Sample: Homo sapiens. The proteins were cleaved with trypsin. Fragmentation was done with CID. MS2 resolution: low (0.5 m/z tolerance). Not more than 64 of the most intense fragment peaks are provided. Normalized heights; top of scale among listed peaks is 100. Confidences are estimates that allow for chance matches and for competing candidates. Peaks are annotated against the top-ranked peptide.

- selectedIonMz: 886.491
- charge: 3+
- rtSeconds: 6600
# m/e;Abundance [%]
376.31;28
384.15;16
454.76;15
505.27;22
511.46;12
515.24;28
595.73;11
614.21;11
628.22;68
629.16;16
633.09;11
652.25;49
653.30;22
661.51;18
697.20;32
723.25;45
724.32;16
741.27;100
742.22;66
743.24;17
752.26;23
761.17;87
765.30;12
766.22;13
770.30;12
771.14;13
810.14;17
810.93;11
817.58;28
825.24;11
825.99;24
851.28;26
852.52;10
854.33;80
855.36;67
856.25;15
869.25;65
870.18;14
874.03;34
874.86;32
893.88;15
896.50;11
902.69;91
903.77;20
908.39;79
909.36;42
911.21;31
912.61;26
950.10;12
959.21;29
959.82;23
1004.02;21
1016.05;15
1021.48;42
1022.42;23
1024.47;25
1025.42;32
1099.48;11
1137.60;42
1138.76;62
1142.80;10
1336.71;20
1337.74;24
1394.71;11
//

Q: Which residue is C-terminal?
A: Lysine, K.

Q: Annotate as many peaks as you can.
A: 376.31 (y1 +K(tmt)), 505.27 (y2 +E), 652.25 (y3 +M(ox)), 723.25 (y4 +A), 851.28 (y5 +Q), 908.39 (y6 +G), 454.76 (y6^2), 1021.48 (y7 +L), 661.51 (y11^2), 761.17 (y13^2 +QA), 817.58 (y14^2 +L), 874.03 (y15^2 +L), 902.69 (y16^2 +G), 1016.05 (y18^2 +LL), 384.15 (b5), 515.24 (b6 +M), 628.22 (b7 +L), 741.27 (b8 +L), 854.33 (b9 +L), 1024.47 (b11 +GL), 1336.71 (b14 +LQA), 1004.02 (b22^2), 950.10 (y17-H2O^2), 697.20 (b15^2 or y12^2), 959.21 (y17^2 or b21-H2O^2), 1137.60 (b12 or y20^2), 629.16 (b7 isotope), 653.30 (y3 isotope), 724.32 (y4 isotope), 909.36 (y6 isotope), 1022.42 (y7 isotope)

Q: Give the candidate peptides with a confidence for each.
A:
1) (ac)-AAAAGMLLLGLLQAGGSVLGQAM(ox)EK(tmt) | 0.99